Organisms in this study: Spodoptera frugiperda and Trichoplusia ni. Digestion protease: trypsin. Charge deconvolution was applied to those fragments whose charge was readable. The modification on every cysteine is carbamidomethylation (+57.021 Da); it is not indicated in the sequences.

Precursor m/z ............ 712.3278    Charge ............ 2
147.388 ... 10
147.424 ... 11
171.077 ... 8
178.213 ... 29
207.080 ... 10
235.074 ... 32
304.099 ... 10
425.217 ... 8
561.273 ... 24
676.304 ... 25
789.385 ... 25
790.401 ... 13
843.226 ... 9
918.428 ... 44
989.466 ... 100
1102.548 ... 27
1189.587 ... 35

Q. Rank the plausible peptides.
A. M[Oxidation]SSLAELDASNNR, almost certain, 99%

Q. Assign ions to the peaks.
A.
989.466 → y9+
918.428 → y8+
1189.587 → y11+
235.074 → b2+
1102.548 → y10+
676.304 → y6+
789.385 → y7+
561.273 → y5+
207.080 → a2+
304.099 → b3-H2O+
171.077 → b2-CH4SO+

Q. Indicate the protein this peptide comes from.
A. Leucine-rich repeat and calponin homology domain-containing protein 1-like (LOC113506963, A0A7E5WZI6, Trichoplusia ni), residues 137 to 149; it is shared, with other genes numbering 2.

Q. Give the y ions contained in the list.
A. y5, y6, y7, y8, y9, y10 and y11.

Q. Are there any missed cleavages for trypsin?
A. No, none.